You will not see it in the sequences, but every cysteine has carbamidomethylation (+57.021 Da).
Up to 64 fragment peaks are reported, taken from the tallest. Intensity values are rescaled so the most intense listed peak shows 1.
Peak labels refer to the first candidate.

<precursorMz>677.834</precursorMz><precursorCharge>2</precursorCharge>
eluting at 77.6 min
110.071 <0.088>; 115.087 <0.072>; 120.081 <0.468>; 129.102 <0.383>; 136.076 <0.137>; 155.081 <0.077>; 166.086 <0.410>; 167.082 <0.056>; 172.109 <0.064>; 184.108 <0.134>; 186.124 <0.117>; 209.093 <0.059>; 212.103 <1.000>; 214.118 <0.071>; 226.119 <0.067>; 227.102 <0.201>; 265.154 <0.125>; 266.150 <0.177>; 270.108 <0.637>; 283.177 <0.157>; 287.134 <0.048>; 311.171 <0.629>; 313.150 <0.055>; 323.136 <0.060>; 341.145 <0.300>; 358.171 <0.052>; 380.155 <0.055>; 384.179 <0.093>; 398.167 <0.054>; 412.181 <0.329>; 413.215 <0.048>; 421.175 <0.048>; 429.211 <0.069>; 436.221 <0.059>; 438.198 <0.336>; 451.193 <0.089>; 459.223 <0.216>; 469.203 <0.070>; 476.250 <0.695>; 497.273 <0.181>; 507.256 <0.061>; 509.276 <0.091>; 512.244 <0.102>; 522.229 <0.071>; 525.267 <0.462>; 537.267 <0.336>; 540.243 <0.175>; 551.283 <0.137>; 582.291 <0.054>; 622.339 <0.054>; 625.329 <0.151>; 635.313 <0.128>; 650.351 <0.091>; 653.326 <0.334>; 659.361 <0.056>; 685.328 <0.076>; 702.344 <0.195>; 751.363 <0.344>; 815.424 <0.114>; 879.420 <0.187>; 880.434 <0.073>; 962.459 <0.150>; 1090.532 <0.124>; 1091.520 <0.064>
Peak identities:
- 166.086: y1 +F
- 265.154: y2 +V
- 476.250: y4 +PN
- 702.344: y6 +PE
- 815.424: y7 +L
- 226.119: b3 +GAP
- 398.167: b5 +GD
- 469.203: b6 +A
- 540.243: b7 +A
- 653.326: b8 +L
- 879.420: b10 +PE
- 459.223: y4-NH3
- 685.328: y6-NH3
- 380.155: b5-H2O
- 451.193: b6-H2O
- 522.229: b7-H2O
- 635.313: b8-H2O
- 512.244: a7
- 625.329: a8
- 270.108: int PGD
- 311.171: int PNV
- 323.136: int EPN-H2O
- 341.145: int EPN
- 412.181: int PGDAA
- 438.198: int PEPN
- 525.267: int PGDAAL
- 537.267: int PEPNV
- 120.081: Imm-F
Proposed peptide: GAPGDAALPEPNVF
Match confidence: secure, 98%
PTMs: none
Theoretical neutral mass: 1353.6565 Da
Intensity explained: 59%
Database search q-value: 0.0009
Protein: C-type mannose receptor 2 (MRC2, Q9UBG0)
Residues: 31-44
Taxon: Homo sapiens
Precursor neutral mass: 1353.653 Da

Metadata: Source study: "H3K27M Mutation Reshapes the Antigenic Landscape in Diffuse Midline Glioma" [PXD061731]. The sample was prepared from Homo sapiens. Recorded for this sample: strain: BT245; material: cells; genotype: H3K27M knockout (mutant H3F3A allele disrupted); health: diffuse midline glioma, H3K27-altered; treatment: untreated; medium: tumour stem medium; extract: HLA class I immunoprecipitation (W6/32). Keep in mind that nobody digested this sample with a protease before measuring it. Note that the data were acquired on Orbitrap Exploris 480 with HCD fragmentation.